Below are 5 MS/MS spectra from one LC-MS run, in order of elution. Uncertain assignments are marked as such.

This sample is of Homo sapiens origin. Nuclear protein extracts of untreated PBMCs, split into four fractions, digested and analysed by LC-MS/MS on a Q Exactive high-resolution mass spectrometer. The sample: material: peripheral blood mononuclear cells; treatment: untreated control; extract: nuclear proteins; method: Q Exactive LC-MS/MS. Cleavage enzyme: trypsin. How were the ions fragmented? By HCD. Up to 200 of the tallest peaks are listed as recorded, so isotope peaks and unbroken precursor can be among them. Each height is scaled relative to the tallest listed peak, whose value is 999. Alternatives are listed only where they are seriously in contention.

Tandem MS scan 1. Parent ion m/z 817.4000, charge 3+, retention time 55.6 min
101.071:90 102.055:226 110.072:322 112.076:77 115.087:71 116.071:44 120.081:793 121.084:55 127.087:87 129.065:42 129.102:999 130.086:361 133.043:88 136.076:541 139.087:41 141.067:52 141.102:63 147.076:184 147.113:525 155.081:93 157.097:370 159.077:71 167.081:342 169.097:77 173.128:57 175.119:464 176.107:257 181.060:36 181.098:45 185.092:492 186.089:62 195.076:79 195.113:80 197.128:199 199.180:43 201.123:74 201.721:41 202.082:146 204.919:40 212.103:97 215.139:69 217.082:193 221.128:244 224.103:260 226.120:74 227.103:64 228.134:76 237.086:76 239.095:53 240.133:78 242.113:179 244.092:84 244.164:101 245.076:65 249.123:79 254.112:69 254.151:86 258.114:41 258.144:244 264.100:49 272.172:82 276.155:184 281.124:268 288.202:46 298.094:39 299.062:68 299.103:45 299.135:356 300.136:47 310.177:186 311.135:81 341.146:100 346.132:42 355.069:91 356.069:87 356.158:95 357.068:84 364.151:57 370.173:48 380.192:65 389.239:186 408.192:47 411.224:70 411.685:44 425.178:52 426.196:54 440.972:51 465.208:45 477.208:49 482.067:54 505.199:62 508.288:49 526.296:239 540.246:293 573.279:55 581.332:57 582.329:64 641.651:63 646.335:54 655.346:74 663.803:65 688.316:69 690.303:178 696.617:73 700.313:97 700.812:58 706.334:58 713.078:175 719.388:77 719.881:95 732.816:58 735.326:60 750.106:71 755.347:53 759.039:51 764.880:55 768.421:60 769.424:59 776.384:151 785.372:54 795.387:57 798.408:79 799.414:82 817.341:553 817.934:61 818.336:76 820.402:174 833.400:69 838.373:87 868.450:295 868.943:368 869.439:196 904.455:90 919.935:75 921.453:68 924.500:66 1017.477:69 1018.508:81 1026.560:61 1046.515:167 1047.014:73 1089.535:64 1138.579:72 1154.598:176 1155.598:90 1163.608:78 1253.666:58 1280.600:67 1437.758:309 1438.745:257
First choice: SSPSGPSNPSNPSVEEKLEHLEK isolated at M+1, likely; else SSPSGPSNPSN(+0.98)PSVEEKLEHLEK, long shot
Protein match: BRI3-binding protein (BRI3BP, Q8WY22)
Position in protein: 207-229
Peak labels, assuming the first: 147.113 = y1; 276.155 = y2; 389.239 = y3; 526.296 = y4; 655.346 = y5; 768.421 = y6; 1154.598 = y9; 1253.666 = y10; 1437.758 = y12; 719.388 = y12++; 868.450 = y15++; 1089.535 = y20++; 759.039 = y21+++; 129.102 = y1-H2O; 130.086 = y1-NH3; 258.144 = y2-H2O; 508.288 = y4-H2O; 254.112 = b3-H2O; 341.146 = b4-H2O; 147.076 = a2; 224.103 = internal PSG-H2O; 242.113 = internal PSG; 281.124 = internal PSN-H2O; 299.135 = internal PSN; 356.158 = internal GPSN; 380.192 = internal LEH; 426.196 = internal PSGPS; 102.055 = E immonium; 110.072 = H immonium; 300.136 = internal PSN iso1; 769.424 = y6 iso1; 1155.598 = y9 iso1

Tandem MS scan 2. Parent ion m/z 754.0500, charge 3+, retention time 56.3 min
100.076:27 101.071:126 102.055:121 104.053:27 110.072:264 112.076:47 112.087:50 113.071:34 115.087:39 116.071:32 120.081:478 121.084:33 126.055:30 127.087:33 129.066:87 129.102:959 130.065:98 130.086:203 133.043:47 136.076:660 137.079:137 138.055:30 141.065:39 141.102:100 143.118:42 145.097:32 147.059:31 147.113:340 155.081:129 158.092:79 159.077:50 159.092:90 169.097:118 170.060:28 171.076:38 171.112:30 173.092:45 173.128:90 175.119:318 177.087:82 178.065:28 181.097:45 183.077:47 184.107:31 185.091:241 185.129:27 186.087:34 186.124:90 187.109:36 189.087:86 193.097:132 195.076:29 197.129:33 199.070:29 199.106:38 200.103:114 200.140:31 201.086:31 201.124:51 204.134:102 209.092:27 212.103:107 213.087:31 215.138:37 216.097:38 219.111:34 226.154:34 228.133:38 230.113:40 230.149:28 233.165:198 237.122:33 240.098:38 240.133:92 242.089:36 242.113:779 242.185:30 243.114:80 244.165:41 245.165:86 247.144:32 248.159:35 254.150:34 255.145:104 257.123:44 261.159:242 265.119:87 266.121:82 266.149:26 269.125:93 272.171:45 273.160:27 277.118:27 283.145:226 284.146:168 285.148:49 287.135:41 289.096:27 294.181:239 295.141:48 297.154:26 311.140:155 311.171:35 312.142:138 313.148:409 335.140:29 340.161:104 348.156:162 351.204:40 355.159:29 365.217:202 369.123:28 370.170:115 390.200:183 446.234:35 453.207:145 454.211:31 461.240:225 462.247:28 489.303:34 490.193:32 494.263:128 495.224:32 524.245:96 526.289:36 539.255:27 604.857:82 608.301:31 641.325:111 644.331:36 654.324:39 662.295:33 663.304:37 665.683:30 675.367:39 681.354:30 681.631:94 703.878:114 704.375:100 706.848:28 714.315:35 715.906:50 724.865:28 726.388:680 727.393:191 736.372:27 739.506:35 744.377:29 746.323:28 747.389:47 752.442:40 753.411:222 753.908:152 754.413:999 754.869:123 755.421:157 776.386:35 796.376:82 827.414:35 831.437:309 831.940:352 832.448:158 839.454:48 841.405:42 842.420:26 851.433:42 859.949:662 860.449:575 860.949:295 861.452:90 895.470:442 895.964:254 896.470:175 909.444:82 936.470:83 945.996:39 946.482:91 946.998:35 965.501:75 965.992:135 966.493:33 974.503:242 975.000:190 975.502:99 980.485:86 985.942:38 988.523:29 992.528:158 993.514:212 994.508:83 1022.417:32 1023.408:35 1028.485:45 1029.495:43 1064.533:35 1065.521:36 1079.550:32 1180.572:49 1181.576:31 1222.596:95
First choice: (+42.01)-AAGAGTAGPASGPGVVRDPAASQPR, near certain
Modifications: acetylation on the N-terminus
Molecular formula: C94H154N32O33
Monoisotopic mass: 2259.1356 Da
Matched intensity: 41%
Protein match: Telomeric repeat-binding factor 2 (TERF2, Q15554)
Position in protein: 2-26
Peak labels: 175.119 = y1; 272.171 = y2; 726.388 = y7; 841.405 = y8; 675.367 = y13++; 703.878 = y14++; 747.389 = y15++; 831.437 = y17++; 859.949 = y18++; 895.470 = y19++; 945.996 = y20++; 974.503 = y21++; 185.091 = b2; 242.113 = b3; 313.148 = b4; 370.170 = b5; 158.092 = y1-NH3; 255.145 = y2-NH3; 980.485 = y9-NH3; 1079.550 = y10-NH3; 851.433 = y18-NH3++; 965.501 = y21-H2O++; 965.992 = y21-NH3++; 295.141 = b4-H2O; 453.207 = b6-H2O; 524.245 = b7-H2O; 186.087 = internal GAG; 200.103 = internal AGA; 212.103 = internal GPG; 216.097 = internal ASG; 230.113 = internal AGT; 240.133 = internal PAA; 254.150 = internal PGV; 257.123 = internal AGAG; 269.125 = internal ASQ-H2O; 287.135 = internal ASQ; 297.154 = internal AGPA; 311.171 = internal GPGV; 355.159 = internal DPAA; 101.071 = Q immonium; 112.087 = R-NH3 immonium; 243.114 = b3 iso1; 454.211 = b6-H2O iso1; 704.375 = y14++ iso1; 727.393 = y7 iso1; 831.940 = y17++ iso1; 832.448 = y17++ iso2; 860.449 = y18++ iso1; 860.949 = y18++ iso2; 861.452 = y18++ iso3; 895.964 = y19++ iso1; 896.470 = y19++ iso2; 966.493 = y21-NH3++ iso1; 975.000 = y21++ iso1; 975.502 = y21++ iso2

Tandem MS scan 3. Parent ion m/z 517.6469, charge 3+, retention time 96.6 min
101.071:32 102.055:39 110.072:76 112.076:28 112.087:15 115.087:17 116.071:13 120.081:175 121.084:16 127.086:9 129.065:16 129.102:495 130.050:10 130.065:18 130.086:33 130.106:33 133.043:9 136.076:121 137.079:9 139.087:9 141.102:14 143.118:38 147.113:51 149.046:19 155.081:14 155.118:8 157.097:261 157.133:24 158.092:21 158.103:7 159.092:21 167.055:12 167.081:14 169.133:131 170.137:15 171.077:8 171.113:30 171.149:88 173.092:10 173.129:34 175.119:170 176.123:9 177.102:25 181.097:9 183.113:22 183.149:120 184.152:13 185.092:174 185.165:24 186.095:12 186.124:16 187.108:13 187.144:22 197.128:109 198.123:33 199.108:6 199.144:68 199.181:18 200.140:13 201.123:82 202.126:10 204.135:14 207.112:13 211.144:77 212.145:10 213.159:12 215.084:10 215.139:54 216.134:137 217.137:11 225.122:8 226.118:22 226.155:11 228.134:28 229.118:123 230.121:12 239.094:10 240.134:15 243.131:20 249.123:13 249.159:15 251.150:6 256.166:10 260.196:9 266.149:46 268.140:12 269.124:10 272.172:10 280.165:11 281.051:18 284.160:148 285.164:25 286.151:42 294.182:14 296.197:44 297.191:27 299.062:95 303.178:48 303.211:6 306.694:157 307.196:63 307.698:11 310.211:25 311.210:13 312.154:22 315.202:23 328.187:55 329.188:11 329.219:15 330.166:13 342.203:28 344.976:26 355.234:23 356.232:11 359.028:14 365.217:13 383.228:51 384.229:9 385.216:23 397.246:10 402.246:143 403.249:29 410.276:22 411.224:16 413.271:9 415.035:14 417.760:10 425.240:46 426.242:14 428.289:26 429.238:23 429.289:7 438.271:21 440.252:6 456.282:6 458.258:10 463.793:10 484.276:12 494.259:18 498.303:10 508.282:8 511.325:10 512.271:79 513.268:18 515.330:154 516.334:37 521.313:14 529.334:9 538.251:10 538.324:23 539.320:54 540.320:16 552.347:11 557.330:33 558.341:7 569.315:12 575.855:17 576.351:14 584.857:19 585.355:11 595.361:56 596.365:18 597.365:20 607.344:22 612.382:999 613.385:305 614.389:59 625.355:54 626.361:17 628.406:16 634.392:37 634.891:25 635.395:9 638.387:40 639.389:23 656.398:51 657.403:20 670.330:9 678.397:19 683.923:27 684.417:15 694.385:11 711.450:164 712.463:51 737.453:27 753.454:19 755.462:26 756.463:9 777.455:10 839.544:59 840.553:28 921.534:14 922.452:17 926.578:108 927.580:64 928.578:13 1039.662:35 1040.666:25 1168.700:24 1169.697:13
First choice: SPVVELSKVPLVQR, near certain
Modifications: none
Molecular formula: C70H123N19O20
Monoisotopic mass: 1549.9192 Da
Matched intensity: 70%
Protein match: Beta-adrenergic receptor kinase 1 (GRK2, P25098)
Position in protein: 670-683
Peak labels: 175.119 = y1; 303.178 = y2; 402.246 = y3; 515.330 = y4; 612.382 = y5; 306.694 = y5++; 711.450 = y6; 356.232 = y6++; 839.544 = y7; 926.578 = y8; 463.793 = y8++; 1039.662 = y9; 1168.700 = y10; 584.857 = y10++; 634.392 = y11++; 683.923 = y12++; 456.282 = y12+++; 185.092 = b2; 284.160 = b3; 383.228 = b4; 512.271 = b5; 625.355 = b6; 158.092 = y1-NH3; 286.151 = y2-NH3; 385.216 = y3-NH3; 498.303 = y4-NH3; 595.361 = y5-NH3; 511.325 = y9-H2O++; 575.855 = y10-H2O++; 167.081 = b2-H2O; 266.149 = b3-H2O; 365.217 = b4-H2O; 494.259 = b5-H2O; 607.344 = b6-H2O; 921.534 = b9-H2O; 157.097 = a2; 256.166 = a3; 355.234 = a4; 484.276 = a5; 597.365 = a6; 169.133 = internal PV-CO; 171.149 = internal VV-CO; 173.129 = internal LS-CO; 183.113 = internal LS-H2O; 183.149 = internal PL-CO; 185.165 = internal LV-CO; 197.128 = internal PV; 198.123 = internal SK-H2O; 199.144 = internal VV; 200.140 = internal VQ-CO; 201.123 = internal LS; 211.144 = internal PL; 213.159 = internal LV; 215.139 = internal EL-CO; 216.134 = internal SK; 225.122 = internal EL-H2O; 228.134 = internal VQ; 229.118 = internal VE; 243.131 = internal EL; 296.197 = internal PVV; 297.191 = internal SKV-H2O; 310.211 = internal VPL; 311.210 = internal LSK-H2O; 312.154 = internal ELS-H2O; 315.202 = internal SKV; 328.187 = internal VVE; 329.219 = internal LSK; 330.166 = internal ELS; 342.203 = internal VEL; 425.240 = internal PVVE; 428.289 = internal LSKV; 438.271 = internal PLVQ; 458.258 = internal ELSK; 538.324 = internal PVVEL; 101.071 = Q immonium; 102.055 = E immonium; 112.087 = R-NH3 immonium; 170.137 = internal PV-CO iso1; 176.123 = y1 iso1; 184.152 = internal PL-CO iso1; 186.095 = b2 iso1; 202.126 = internal LS iso1; 212.145 = internal PL iso1; 217.137 = internal SK iso1; 230.121 = internal VE iso1; 285.164 = b3 iso1; 307.196 = y5++ iso1; 307.698 = y5++ iso2; 329.188 = internal VVE iso1; 384.229 = b4 iso1; 403.249 = y3 iso1; 426.242 = internal PVVE iso1; 429.289 = internal LSKV iso1; 516.334 = y4 iso1; 585.355 = y10++ iso1; 596.365 = y5-NH3 iso1; 613.385 = y5 iso1; 614.389 = y5 iso2; 626.361 = b6 iso1; 634.891 = y11++ iso1; 635.395 = y11++ iso2; 840.553 = y7 iso1; 927.580 = y8 iso1; 928.578 = y8 iso2; 1040.666 = y9 iso1; 1169.697 = y10 iso1

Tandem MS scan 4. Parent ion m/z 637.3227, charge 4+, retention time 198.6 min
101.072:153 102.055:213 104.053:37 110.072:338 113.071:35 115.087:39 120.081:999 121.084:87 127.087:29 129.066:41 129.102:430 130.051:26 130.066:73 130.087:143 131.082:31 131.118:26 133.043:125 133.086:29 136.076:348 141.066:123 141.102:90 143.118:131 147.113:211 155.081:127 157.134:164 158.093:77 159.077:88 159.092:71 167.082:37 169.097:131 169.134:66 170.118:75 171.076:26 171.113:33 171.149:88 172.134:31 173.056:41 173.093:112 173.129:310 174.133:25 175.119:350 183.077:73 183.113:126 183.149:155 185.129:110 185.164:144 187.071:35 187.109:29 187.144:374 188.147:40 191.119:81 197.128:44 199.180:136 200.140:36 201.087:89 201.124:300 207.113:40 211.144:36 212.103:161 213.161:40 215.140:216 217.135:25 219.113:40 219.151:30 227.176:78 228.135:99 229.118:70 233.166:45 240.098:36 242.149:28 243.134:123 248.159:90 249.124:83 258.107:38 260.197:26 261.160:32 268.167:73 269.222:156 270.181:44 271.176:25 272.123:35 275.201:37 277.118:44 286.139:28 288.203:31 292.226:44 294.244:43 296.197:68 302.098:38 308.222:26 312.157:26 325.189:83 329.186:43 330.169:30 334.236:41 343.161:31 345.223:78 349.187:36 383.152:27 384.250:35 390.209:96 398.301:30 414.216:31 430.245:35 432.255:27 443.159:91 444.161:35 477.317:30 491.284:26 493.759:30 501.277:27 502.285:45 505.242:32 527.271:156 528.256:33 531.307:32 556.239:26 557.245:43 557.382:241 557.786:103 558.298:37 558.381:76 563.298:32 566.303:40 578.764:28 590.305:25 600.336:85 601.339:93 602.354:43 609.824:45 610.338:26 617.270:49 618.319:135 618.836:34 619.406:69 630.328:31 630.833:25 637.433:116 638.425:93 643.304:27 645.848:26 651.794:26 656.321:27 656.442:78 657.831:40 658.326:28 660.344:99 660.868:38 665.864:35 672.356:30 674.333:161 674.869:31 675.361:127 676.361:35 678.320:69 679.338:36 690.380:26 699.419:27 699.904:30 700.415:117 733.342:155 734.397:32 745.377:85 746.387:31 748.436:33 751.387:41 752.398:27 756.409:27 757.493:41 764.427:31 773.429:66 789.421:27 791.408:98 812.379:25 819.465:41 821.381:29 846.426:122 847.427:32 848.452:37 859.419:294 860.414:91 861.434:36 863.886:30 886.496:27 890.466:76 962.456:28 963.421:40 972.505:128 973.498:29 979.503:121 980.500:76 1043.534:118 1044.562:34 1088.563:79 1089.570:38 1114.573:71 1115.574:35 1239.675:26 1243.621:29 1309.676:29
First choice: GTAFVTLLN(+0.98)GEQAEAAINAFHQSR, likely; else GTAFVTLLNGEQ(+0.98)AEAAINAFHQSR, long shot
Protein match: Ribonucleoprotein PTB-binding 1 (RAVER1, Q8IY67)
Position in protein: 94-117
Peak labels, assuming the first: 175.119 = y1; 390.209 = y3; 527.271 = y4; 674.333 = y5; 745.377 = y6; 859.419 = y7; 972.505 = y8; 1043.534 = y9; 1114.573 = y10; 557.786 = y10++; 1243.621 = y11; 657.831 = y12++; 159.077 = b2; 690.380 = b7; 158.093 = y1-NH3; 656.321 = y5-H2O; 863.886 = y16-NH3++; 141.066 = b2-H2O; 212.103 = b3-H2O; 131.082 = a2; 272.123 = internal AEA; 286.139 = internal LN(+0.98)G; 302.098 = internal N(+0.98)GE; 343.161 = internal AEAA; 101.072 = Q immonium; 102.055 = E immonium; 110.072 = H immonium; 120.081 = F immonium; 121.084 = F immonium iso1; 746.387 = y6 iso1; 1115.574 = y10 iso1

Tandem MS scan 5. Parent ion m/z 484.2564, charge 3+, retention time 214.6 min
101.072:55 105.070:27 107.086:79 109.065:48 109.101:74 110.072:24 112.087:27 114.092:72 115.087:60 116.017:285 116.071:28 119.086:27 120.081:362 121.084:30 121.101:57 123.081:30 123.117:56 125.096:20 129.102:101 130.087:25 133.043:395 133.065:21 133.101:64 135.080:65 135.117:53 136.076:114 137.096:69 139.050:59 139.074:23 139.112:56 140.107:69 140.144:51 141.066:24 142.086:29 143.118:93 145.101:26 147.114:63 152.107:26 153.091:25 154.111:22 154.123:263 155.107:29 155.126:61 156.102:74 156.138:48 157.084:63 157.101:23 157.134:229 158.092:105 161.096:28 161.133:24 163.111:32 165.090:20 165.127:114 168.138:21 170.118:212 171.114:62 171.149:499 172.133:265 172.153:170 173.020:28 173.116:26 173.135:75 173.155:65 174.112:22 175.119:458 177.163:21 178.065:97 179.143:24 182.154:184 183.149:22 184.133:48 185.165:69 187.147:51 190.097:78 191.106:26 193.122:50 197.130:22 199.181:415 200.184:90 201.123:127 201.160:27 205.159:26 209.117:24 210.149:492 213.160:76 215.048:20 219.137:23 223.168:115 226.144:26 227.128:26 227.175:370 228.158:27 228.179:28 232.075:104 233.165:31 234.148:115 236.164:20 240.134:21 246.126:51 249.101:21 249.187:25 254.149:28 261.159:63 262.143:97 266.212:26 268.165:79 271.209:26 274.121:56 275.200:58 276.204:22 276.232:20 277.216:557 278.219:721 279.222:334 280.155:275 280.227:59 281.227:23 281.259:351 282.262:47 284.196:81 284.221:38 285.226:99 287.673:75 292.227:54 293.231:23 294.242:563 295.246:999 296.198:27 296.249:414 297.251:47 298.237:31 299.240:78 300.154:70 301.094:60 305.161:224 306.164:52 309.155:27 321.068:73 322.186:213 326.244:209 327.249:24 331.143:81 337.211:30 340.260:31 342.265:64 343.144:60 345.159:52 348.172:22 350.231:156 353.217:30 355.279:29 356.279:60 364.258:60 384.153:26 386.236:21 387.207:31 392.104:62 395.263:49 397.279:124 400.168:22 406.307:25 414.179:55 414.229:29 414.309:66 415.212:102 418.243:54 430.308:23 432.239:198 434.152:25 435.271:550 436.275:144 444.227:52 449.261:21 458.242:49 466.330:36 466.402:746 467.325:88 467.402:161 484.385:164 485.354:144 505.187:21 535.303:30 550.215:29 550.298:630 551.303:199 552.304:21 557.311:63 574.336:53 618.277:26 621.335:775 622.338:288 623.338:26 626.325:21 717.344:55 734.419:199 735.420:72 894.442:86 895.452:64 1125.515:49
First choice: LLVAC(+57.02)C(+57.02)LADIFR, near certain
Modifications: carbamidomethylation on C5 and carbamidomethylation on C6
Molecular formula: C64H107N17O17S2
Monoisotopic mass: 1449.7472 Da
Matched intensity: 32%
Peak labels: 175.119 = y1; 322.186 = y2; 435.271 = y3; 550.298 = y4; 621.335 = y5; 734.419 = y6; 894.442 = y7; 1125.515 = y9; 227.175 = b2; 326.244 = b3; 397.279 = b4; 557.311 = b5; 717.344 = b6; 158.092 = y1-NH3; 305.161 = y2-NH3; 418.243 = y3-NH3; 199.181 = a2; 284.196 = internal LVA; 300.154 = internal LAD; 331.143 = internal VAC(+57.02); 345.159 = internal C(+57.02)LA; 392.104 = internal AC(+57.02)C(+57.02); 434.152 = internal C(+57.02)C(+57.02)L; 444.227 = internal LVAC(+57.02); 505.187 = internal AC(+57.02)C(+57.02)L; 112.087 = R-NH3 immonium; 120.081 = F immonium; 133.043 = C(cam) immonium; 121.084 = F immonium iso1; 200.184 = a2 iso1; 228.179 = b2 iso1; 306.164 = y2-NH3 iso1; 327.249 = b3 iso1; 436.275 = y3 iso1; 551.303 = y4 iso1; 552.304 = y4 iso2; 622.338 = y5 iso1; 623.338 = y5 iso2; 735.420 = y6 iso1; 895.452 = y7 iso1